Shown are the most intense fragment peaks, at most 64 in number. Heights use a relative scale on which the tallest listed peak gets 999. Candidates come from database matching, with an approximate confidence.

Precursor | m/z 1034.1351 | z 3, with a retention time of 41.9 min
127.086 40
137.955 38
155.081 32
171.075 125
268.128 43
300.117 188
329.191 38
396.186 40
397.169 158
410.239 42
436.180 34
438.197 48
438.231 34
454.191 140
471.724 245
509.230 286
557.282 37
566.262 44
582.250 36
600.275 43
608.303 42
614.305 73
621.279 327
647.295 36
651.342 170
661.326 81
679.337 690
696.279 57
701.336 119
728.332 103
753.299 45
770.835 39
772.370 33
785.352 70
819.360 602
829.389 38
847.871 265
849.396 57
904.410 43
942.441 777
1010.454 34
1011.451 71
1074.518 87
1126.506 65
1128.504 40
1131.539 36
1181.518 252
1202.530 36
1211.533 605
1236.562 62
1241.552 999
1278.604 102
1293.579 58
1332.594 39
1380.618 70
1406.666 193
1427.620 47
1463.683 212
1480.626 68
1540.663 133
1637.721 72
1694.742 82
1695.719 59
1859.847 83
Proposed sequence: not identified

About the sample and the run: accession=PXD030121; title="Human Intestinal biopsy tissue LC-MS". The sample is from Homo sapiens. Sample details: material: colon biopsy tissue; clinical group: severe ulcerative colitis; treatment: none (no infliximab history). The protein sample was treated with trypsin for digestion. The spectra come from Orbitrap Exploris 480, and fragmentation was by HCD.